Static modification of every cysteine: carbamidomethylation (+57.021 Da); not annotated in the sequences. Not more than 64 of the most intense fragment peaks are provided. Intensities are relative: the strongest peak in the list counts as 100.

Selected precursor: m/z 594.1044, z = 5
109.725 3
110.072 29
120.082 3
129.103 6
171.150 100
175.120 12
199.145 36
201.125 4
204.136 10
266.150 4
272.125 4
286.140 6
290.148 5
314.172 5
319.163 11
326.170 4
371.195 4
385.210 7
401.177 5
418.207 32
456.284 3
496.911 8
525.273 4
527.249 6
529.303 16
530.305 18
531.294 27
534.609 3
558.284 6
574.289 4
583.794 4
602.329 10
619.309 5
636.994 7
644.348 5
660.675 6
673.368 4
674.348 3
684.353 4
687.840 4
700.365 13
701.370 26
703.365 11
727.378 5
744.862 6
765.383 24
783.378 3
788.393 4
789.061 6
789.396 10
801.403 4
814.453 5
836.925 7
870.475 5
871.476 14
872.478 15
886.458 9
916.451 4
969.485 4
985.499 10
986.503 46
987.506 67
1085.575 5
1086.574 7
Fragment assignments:
H immonium	110.072
y1	175.120
y4^2	266.150
y2	290.148
DAAI internal	371.195
y3-17	401.177
y3	418.207
b12^3	496.911
b8^2	527.249
y4	531.294
b13^3	534.609
b14^3	558.284
b9^2	583.794
y5	602.329
b10^2	619.309
b16^3	636.994
b17^3	660.675
y6	673.368
y14-18^2	674.348
b18^3	684.353
b11^2	687.840
b19^3	703.365
y21^3	727.378
b12^2	744.862
b21^3	765.383
y7	788.393
b22^3	789.061
b22^3 13C	789.396
b13^2	801.403
b14^2	836.925
b15^2	886.458
y9	916.451
y10-18	969.485
Peptide: RYPNQQEHLAHNIAVHAAGADAAIQDR
Estimated probability: 99%
Mods: none
Precursor error: +6.8 ppm
Intensity explained: 38%
Bonds covered: 20 of 26
Protein: Peroxisomal catalase (CAT1, O13289)
Protein positions: 432-458
Organism: Candida albicans

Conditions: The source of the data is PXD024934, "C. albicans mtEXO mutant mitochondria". Organism of origin: Candida albicans. The sample: material: isolated mitochondria; extract: FASP trypsin digest. Digestion of the proteins employed trypsin. Instrument used: LTQ Orbitrap Elite. Fragmentation used: HCD.